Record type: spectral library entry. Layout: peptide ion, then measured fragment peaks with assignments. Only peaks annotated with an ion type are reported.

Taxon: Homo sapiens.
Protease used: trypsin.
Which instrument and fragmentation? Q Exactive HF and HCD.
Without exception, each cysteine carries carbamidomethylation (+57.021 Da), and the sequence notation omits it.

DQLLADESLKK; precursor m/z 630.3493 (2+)
  129.102|14 "y1-H2O"
  130.086|5 "y1-NH3"
  147.113|8 "y1"
  199.180|4 "int(LL-CO)"
  216.098|5 "a2"
  226.082|7 "b2-H2O"
  227.066|14 "b2-NH3"
  227.175|3 "int(LL)"
  242.186|3 "int(LK)"
  244.093|100 "b2"
  275.208|9 "y2"
  340.150|4 "b3-NH3"
  357.176|38 "b3"
  388.291|2 "y3"
  470.261|4 "b4"
  475.324|6 "y4"
  508.803|4 "y9²⁺"
  564.321|3 "y10-NH3²⁺"
  586.356|2 "y5-H2O"
  604.367|10 "y5"
  719.393|13 "y6"
  790.428|44 "y7"
  903.513|43 "y8"
  1016.598|27 "y9"
P(correct): 99%

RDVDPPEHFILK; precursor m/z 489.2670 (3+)
  120.081|46 "imm. F"
  129.102|42 "y1-H2O"
  130.086|22 "y1-NH3"
  147.113|26 "y1"
  260.197|9 "y2"
  371.203|6 "b3"
  442.256|9 "y7²⁺"
  461.215|4 "int(PPEH)"
  469.204|6 "b4-NH3"
  473.722|16 "b8²⁺"
  486.231|100 "b4"
  547.256|13 "b9²⁺"
  583.285|7 "b5"
  608.285|8 "int(PPEHF)"
  657.408|5 "y5"
  721.370|6 "int(PPEHFI)"
  809.376|6 "b7"
  883.503|10 "y7"
P(correct): 99%